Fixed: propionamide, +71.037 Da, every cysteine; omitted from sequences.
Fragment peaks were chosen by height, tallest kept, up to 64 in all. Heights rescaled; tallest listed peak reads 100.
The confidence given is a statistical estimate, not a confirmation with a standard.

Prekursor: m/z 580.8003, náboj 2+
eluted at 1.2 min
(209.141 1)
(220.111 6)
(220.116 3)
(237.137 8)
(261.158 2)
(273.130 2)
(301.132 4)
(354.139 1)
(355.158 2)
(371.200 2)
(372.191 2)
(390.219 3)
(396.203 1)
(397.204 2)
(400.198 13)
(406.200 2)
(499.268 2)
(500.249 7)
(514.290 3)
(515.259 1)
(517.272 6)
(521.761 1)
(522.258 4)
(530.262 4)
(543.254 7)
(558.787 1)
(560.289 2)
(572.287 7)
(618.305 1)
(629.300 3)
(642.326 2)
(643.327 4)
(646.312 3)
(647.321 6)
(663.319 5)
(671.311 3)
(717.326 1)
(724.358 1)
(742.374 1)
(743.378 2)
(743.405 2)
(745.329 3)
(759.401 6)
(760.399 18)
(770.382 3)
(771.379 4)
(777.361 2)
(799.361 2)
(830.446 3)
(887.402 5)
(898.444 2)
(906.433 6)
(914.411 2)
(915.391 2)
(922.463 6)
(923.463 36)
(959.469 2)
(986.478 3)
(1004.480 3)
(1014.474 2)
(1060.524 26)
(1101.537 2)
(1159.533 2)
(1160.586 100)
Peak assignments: p-NH3++ at 572.287 | y7 at 743.405 | b6 at 745.329 | y8 at 830.446 | b8 at 887.402 | b9 at 986.478 | y9 at 1004.480 | p at 1160.586
Call: RCSPTEAAVR
Assignment confidence: 0.90
Elemental formula: C46H81N17O16S | Calculated mass: 1159.5768 Da | Mass error: +8.0 ppm | Explained intensity: 34% | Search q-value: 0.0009 | Precursor neutral mass: 1159.586 Da

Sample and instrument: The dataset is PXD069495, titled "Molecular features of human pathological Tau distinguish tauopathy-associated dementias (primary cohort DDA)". Species of origin: Homo sapiens. Recorded for this sample: material: cerebral cortex; clinical group: Alzheimer disease; extract: sarkosyl-insoluble fraction. For digestion, trypsin was used. The instrument was timsTOF Pro.